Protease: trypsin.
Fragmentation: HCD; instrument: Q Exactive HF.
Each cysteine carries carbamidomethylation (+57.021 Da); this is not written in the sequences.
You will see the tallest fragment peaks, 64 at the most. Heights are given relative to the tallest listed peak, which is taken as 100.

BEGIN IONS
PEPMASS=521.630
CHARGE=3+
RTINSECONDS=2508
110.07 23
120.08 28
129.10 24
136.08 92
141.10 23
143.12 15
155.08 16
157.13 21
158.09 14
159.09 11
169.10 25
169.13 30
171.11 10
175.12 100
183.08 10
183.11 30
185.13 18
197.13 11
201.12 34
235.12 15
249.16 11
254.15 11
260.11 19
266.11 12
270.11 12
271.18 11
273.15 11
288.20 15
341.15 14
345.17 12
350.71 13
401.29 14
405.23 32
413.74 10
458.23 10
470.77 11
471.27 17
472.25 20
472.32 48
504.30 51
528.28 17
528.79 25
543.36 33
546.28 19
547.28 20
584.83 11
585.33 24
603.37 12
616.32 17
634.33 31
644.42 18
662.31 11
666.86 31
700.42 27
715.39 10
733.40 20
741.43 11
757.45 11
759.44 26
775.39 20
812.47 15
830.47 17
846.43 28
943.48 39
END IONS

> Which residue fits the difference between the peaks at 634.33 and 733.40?
The separation is 99.07, consistent with valine (V) at residue mass 99.07.

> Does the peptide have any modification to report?
Nope.

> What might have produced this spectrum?
  HPQVTAVADTAALIR [99%]

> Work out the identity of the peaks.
{"y1": 175.12, "y4": 472.32, "y5": 543.36, "b6": 634.33, "y7": 759.44, "Imm-H": 110.07, "b7": 733.40, "b11 2+": 546.28, "y8": 830.47, "b6-H2O": 616.32, "y2": 288.20, "b2": 235.12, "y3": 401.29, "y1-NH3": 158.09, "b3-H2O": 345.17, "y2-NH3": 271.18, "y7-H2O": 741.43, "b5-H2O 2+": 273.15, "b7-H2O": 715.39}